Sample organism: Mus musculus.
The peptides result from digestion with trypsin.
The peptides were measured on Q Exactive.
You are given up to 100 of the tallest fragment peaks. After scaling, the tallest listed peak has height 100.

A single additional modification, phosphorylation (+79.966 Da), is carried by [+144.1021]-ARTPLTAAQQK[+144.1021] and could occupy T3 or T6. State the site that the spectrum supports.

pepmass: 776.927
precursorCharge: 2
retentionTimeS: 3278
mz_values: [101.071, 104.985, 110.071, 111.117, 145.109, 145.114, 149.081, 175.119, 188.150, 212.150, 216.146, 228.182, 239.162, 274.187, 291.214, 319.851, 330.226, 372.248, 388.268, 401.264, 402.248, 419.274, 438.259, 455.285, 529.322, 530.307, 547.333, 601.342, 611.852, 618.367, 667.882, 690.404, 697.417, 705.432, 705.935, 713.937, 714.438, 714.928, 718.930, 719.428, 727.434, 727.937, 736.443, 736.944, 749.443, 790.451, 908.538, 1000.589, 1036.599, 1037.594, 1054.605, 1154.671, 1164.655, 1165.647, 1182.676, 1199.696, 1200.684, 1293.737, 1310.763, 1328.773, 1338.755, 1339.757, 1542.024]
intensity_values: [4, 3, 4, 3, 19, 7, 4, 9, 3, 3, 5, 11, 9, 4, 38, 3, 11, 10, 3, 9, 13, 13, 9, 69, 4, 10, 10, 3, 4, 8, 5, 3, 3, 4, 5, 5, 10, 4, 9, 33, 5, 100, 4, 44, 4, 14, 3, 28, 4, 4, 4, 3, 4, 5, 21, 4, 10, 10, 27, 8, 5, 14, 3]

Looking at y6 at 790.451 and y8 at 1000.589, the match is with T3, not with T6. Localized to T3: [+144.1021]-ART[+79.9663]PLTAAQQK[+144.1021].

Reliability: 99%
Peak assignments:
ion	m/z
Q immonium	101.071
whole tag	145.109
a1	188.150
b1	216.146
y1-NH3	274.187
y1	291.214
b2	372.248
y2-H2O	401.264
y2-NH3	402.248
y2	419.274
b3-H3PO4	455.285
y3-H2O	529.322
y3-NH3	530.307
y3	547.333
y4-NH3	601.342
y4	618.367
prec-H3PO4^2+	727.937
y6	790.451
b8-H3PO4	908.538
y8	1000.589
b9-H3PO4	1036.599
b9-H3PO4 13C	1037.594
b10-H3PO4	1164.655